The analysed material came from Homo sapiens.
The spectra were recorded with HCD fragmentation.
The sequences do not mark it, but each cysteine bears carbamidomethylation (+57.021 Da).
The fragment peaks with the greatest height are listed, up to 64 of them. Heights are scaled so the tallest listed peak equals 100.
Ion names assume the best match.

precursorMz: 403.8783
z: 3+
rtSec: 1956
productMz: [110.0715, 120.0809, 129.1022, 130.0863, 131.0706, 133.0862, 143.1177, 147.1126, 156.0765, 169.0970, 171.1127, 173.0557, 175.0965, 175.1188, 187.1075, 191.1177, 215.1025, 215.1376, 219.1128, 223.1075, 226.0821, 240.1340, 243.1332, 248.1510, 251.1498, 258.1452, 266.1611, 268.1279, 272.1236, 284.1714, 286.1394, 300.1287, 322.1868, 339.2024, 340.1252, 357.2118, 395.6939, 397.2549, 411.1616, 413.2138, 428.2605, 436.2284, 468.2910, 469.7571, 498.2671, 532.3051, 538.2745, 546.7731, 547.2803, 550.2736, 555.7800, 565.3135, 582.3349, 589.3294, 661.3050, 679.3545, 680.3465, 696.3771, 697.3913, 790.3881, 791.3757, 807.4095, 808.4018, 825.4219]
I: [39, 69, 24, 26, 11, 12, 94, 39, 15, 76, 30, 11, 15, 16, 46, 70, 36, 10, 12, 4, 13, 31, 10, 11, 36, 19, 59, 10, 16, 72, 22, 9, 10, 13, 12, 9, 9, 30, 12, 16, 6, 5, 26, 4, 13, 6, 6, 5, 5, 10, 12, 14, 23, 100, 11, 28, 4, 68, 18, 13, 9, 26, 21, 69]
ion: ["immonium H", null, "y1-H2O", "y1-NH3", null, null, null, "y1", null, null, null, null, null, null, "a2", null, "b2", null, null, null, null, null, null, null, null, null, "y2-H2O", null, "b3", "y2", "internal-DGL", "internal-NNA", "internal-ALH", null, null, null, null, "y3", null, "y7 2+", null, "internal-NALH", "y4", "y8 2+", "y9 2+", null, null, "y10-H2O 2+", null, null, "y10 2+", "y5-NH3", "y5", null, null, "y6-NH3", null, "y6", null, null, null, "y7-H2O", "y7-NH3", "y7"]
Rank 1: VDGLENNALHK, probability 0.99
Formula: C51H84N16O18 | Theoretical neutral mass: 1208.6149 Da | Explained intensity: 48% | Cleavages seen: 10 of 10 | Precursor neutral mass: 1208.613 Da